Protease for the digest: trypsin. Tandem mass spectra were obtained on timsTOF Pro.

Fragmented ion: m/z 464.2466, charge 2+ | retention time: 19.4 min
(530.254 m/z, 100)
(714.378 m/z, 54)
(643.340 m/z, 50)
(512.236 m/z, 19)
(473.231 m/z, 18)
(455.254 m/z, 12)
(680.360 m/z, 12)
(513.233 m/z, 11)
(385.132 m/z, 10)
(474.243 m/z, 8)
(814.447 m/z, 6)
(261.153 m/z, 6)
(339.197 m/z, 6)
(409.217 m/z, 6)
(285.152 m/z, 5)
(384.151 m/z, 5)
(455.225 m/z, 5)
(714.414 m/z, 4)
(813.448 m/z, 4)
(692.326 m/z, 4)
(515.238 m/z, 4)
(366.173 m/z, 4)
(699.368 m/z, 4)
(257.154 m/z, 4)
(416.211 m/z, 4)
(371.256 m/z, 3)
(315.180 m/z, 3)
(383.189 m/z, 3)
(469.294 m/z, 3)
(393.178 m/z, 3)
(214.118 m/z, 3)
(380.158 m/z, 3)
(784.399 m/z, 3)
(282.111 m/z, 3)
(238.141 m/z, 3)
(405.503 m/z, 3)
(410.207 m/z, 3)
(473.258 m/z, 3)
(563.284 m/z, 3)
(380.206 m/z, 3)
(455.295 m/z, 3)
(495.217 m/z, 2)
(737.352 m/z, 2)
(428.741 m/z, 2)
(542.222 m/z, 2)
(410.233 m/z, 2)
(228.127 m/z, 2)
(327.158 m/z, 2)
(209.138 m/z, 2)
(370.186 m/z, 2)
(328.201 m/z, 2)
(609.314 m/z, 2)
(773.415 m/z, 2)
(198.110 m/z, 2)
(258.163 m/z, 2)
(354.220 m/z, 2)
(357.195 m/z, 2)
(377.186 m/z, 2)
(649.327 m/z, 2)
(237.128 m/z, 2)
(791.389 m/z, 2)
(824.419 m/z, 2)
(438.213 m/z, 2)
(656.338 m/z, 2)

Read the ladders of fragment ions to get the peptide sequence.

Precursor (2+) at m/z 464.2466: neutral mass 926.479 Da.

The y series goes from the C-terminus, and its starting value is water plus a proton (19.018):
y2 261.153: +242.135 = possibly E + L/I, or K + N (order not shown)
y4 473.231: +212.078 = possibly D + P (order not shown)
y5 530.254: +57.023 = G
y6 643.340: +113.086 = L/I
y7 714.378: +71.038 = A
y8 813.448: +99.070 = V
The last y ion falls 114.04 short of MH+, which corresponds to possibly N, or G + G

b series | from N-terminus | start H+ (1.007):
b(n) 214.118: +213.111 = possibly G + R, or N + V (order not shown)
b(n) 285.152: +71.034 = A
b(n) 455.254: +170.102 = possibly A + V, or G + L/I (order not shown)

The steps fix [gap 114.04]VALG[gap 212.078][gap 242.135], where a mass stands for residues that they leave open. Leu and Ile weigh the same, so both are written L.

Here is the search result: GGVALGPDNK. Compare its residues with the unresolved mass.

The gap of 114.04 is GG, calculated 114.043.
The gap of 212.078 is PD, calculated 212.080.
The gap of 242.135 is NK, calculated 242.138.
Peptide mass: 926.482 Da (calculated).

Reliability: secure
Matched peaks: 214.118 (b3), 261.153 (y2), 285.152 (b4), 383.189 (LGPD internal), 384.151 (GPDN internal), 455.225 (y4-18), 455.254 (b6), 473.231 (y4), 512.236 (y5-18), 513.233 (y5-17), 530.254 (y5), 643.340 (y6), 649.327 (b8-18), 714.378 (y7), 813.448 (y8)